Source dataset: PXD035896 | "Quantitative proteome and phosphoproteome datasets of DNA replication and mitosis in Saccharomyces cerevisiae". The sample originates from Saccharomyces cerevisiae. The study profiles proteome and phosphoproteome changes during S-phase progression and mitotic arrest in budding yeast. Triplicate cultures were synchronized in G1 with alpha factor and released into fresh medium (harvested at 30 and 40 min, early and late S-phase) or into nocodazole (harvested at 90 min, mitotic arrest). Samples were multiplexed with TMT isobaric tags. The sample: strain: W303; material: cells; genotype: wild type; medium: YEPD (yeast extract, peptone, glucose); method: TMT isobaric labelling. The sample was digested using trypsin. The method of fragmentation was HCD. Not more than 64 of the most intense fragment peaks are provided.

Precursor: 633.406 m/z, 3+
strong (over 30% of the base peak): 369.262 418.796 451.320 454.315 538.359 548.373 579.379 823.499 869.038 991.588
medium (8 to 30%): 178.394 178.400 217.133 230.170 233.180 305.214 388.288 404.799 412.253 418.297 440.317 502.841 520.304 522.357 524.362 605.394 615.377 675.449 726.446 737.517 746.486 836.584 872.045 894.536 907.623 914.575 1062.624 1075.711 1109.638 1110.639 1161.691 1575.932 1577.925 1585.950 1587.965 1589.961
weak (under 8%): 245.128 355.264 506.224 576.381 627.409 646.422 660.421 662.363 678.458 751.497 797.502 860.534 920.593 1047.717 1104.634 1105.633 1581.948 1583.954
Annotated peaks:
  217.133 internal-PF-CO
  245.128 internal-PF
  305.214 intact tag
  369.262 b1++
  412.253 y5++
  418.796 b2++
  451.320 y1
  454.315 b3++
  502.841 b4++
  522.357 y2
  538.359 b5++
  579.379 y3
  627.409 prec-H2O+++
  660.421 b7++
  726.446 y4
  737.517 b1
  823.499 y5
  836.584 b2
  894.536 y6
  907.623 b3
  991.588 y7
  1047.717 a5
  1062.624 y8
  1075.711 b5
  1161.691 y9
Putative peptide: (tmtpro)-K(tmtpro)VAPAPFGAK(tmtpro), probability 99%
Mods: a TMTpro tag on the N-terminus, a TMTpro tag on K1 and a TMTpro tag on K10
Formula: C71[13C]21H151N15[15N]6O20